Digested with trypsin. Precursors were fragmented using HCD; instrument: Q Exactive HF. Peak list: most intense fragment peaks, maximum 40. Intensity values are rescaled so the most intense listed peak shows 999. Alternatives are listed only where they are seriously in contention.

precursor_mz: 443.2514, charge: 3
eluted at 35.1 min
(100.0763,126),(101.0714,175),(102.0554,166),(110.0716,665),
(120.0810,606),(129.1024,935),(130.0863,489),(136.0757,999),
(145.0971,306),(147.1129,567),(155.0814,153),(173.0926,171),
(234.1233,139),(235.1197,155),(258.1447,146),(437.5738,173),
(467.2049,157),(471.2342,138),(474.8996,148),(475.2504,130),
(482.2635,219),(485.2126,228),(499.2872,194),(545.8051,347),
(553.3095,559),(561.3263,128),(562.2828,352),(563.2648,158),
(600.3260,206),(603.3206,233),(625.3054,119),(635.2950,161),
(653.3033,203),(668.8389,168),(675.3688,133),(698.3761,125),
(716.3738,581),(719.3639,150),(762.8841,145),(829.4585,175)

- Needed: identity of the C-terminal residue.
  Lysine (K)

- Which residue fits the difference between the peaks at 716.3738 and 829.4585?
  The gap amounts to 113.0847; the matching residue is leucine or isoleucine (L/I) at residue mass 113.0841.

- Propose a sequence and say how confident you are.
  KLEQLYSRYK
How sure: 99%
Next best: none found

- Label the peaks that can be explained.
  101.0714 immonium Q, 102.0554 immonium E, 129.1024 y(1)-H2O+, 130.0863 y(1)-NH3+, 136.0757 immonium Y, 147.1129 y(1)+, 437.5738 precursor-NH3+++, 482.2635 b(4)-NH3+, 499.2872 b(4)+, 553.3095 y(4)+, 600.3260 y(9)++, 716.3738 y(5)+, 829.4585 y(6)+
Probably co-isolated: PHSYPALSAEQK (3+, m/z 443.23): 235.1197 b(2)+, 475.2504 y(4)+, 485.2126 b(4)+, 562.2828 y(5)+, 653.3033 b(6)+, 675.3688 y(6)+